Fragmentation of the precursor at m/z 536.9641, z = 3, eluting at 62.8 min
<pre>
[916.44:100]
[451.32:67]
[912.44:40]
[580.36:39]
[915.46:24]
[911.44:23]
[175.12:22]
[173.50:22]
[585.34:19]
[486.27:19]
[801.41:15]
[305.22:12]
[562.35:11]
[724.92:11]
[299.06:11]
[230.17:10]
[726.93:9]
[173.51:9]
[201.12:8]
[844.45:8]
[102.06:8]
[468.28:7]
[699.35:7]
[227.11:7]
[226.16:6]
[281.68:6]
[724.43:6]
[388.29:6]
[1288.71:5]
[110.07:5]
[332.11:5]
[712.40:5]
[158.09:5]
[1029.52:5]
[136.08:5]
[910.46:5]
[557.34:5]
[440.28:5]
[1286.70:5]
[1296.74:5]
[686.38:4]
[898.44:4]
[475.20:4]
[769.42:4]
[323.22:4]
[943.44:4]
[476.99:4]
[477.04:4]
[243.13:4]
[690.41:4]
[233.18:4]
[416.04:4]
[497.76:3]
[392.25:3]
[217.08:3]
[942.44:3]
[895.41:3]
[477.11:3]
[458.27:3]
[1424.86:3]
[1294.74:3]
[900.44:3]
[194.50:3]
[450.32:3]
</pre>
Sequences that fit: {"SRLEVTDDLEK[+304.2071]": "firm, 99%"}
PTMs: a TMTpro tag on K11; Calculated mass: 1607.8691 Da; Precursor error: +0.8 ppm; Intensity explained: 52%; Bond coverage: 7 of 10; Measured neutral mass: 1607.870 Da
Fragment matches:
102.06 → imm. E
201.12 → internal VT
217.08 → internal TD
226.16 → y1(2+)
227.11 → b2-NH3
243.13 → internal LE
281.68 → y2-H2O(2+)
305.22 → tag ion
332.11 → internal TDD
451.32 → y1
458.27 → a4
486.27 → b4
557.34 → a5
562.35 → y2-H2O
580.36 → y2
585.34 → b5
686.38 → b6
801.41 → b7
898.44 → b8-H2O
916.44 → b8
1029.52 → b9

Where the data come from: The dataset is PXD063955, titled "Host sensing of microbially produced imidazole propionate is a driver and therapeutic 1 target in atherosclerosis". Species of origin: Mus musculus. Enzyme used for proteolysis: trypsin. Acquired on Orbitrap Fusion with HCD.